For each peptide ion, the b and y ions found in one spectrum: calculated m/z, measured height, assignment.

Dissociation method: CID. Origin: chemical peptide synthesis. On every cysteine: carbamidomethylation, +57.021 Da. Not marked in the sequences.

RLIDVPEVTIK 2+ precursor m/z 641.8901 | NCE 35
260.197 80 y2
347.716 20 b6++
361.245 130 y3
383.277 40 b3
412.237 20 b7++
460.313 280 y4
461.771 20 b8++
498.303 999 b4
512.295 210 b9++
568.837 10 b10++
597.372 440 b5
686.408 170 y6
694.425 10 b6
785.477 789 y7
823.467 659 b7
900.504 30 y8
922.536 350 b8
1013.588 20 y9
1023.583 380 b9
1126.672 50 y10
1136.667 350 b10

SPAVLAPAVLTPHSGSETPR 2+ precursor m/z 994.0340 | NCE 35
355.198 30 b4
373.219 10 y3
468.282 50 b5
539.319 150 b6
636.372 10 b7
646.315 30 y6
699.891 20 b15++
707.409 30 b8
724.878 130 y14++
733.348 40 y7
760.397 80 y15++
806.477 80 b9
807.928 30 b17++
816.939 40 y16++
866.473 20 y17++
870.406 20 y8
901.992 60 y18++
919.561 100 b10
950.518 40 y19++
967.459 410 y9
1020.609 80 b11
1068.507 240 y10
1181.591 250 y11
1254.720 30 b13
1280.659 80 y12
1341.753 20 b14
1351.696 30 y13
1448.749 999 y14
1519.786 150 y15
1614.849 20 b17
1632.870 70 y16
1715.896 20 b18

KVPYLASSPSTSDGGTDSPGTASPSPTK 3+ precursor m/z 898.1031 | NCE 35
336.708 20 b6++
345.213 150 y3
380.224 10 b7++
423.740 10 b8++
432.245 20 y4
471.748 170 y10++
472.266 30 b9++
488.287 50 b4
515.782 70 b10++
529.298 240 y5
566.306 40 b11++
572.778 30 y12++
601.371 150 b5
609.822 30 b12++
616.330 400 y6
623.302 70 y13++
651.812 50 y14++
667.335 90 b13++
672.408 160 b6
680.323 100 y15++
687.367 150 y7
695.846 50 b14++
724.357 50 b15++
737.836 30 y16++
759.440 140 b7
774.881 220 b16++
781.352 70 y17++
831.876 999 y18++
845.436 140 y9
846.472 280 b8
875.910 759 b18++
924.437 360 b19++
942.489 729 y10
943.525 410 b9
952.947 70 b20++
967.435 150 y21++
1003.471 130 b21++
1010.951 180 y22++
1029.521 440 y11
1030.557 370 b10
1038.990 220 b22++
1046.469 120 y23++
1082.506 340 b23++
1103.011 80 y24++
1131.032 50 b24++
1131.604 70 b11
1144.548 280 y12
1174.548 170 b25++
1184.543 50 y25++
1218.636 30 b12
1223.074 20 b26++
1233.069 290 y26++
1245.596 90 y13
1273.598 90 b27++
1282.604 20 y27++
1302.617 30 y14
1333.663 90 b13
1359.639 60 y15
1390.685 40 b14
1447.706 30 b15
1474.666 10 y16
1561.698 20 y17
1663.781 20 b17
1750.813 50 b18

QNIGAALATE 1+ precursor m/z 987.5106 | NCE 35
356.193 58 b3
433.229 38 y4
484.251 77 b5
504.266 77 y5
555.289 192 b6
575.304 58 y6
632.325 211 y7
668.373 557 b7
739.410 999 b8
745.409 288 y8
840.457 864 b9

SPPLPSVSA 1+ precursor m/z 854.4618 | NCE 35
276.155 10 y3
282.145 20 b3
395.229 130 b4
460.240 999 y5
492.282 30 b5
573.324 30 y6
579.314 40 b6
670.377 400 y7
678.382 869 b7
765.414 270 b8
767.430 100 y8

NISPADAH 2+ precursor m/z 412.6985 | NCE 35
227.114 20 y2
228.134 480 b2
315.166 60 b3
355.677 20 y7++
510.231 200 y5
597.263 999 y6
598.283 260 b6

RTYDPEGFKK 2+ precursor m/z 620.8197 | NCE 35
275.208 20 y2
479.298 90 y4
536.246 999 b4
547.767 20 b9++
705.393 699 y6
762.342 80 b6
819.363 50 b7
820.420 20 y7
966.432 200 b8
1094.526 120 b9

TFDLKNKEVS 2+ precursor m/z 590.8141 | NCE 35
205.118 51 y2
249.123 268 b2
352.701 21 y6++
364.150 484 b3
409.243 82 y7++
424.237 31 b7++
462.256 51 y4
466.756 371 y8++
477.234 124 b4
488.759 258 b8++
538.293 999 b9++
540.290 93 y9++
576.299 144 y5
605.329 31 b5
704.394 216 y6
719.372 62 b6
817.478 247 y7
847.467 113 b7
932.505 299 y8
976.510 175 b8
1075.578 21 b9

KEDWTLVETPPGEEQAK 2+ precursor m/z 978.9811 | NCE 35
373.172 40 b3
475.251 30 y4
559.251 30 b4
604.294 10 y5
660.299 40 b5
661.315 50 y6
758.368 80 y7
773.383 120 b6
855.421 999 y8
870.410 20 b15++
872.451 270 b7
905.928 40 b16++
914.934 60 y16++
956.468 390 y9
1001.494 150 b8
1085.511 420 y10
1102.542 490 b9
1184.579 300 y11
1199.594 20 b10
1297.663 110 y12
1398.711 90 y13
1482.711 30 b13
1584.790 80 y14
1611.754 20 b14
1699.817 20 y15
1810.849 20 b16
1828.860 10 y16

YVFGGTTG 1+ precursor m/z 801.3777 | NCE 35
263.139 22 b2
278.135 22 y3
335.156 22 y4
392.178 123 y5
410.207 67 b3
467.229 67 b4
524.250 191 b5
539.246 999 y6
625.298 505 b6
638.314 45 y7
726.346 415 b7

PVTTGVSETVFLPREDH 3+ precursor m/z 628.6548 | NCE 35
197.128 30 b2
271.104 20 y2
298.176 30 b3
327.154 20 y5++
383.696 20 y6++
399.224 20 b4
456.245 10 b5
457.230 50 y7++
506.764 20 y8++
555.314 50 b6
556.247 20 y4
557.288 60 y9++
653.300 240 y5
665.325 120 y11++
714.859 60 y12++
743.370 180 y13++
766.384 70 y6
771.388 20 b8
793.894 150 y14++
807.430 30 b15++
844.418 999 y15++
864.944 60 b16++
872.436 20 b9
893.952 80 y16++
913.453 120 y7
971.504 30 b10
1012.521 20 y8
1113.569 10 y9
1118.573 20 b11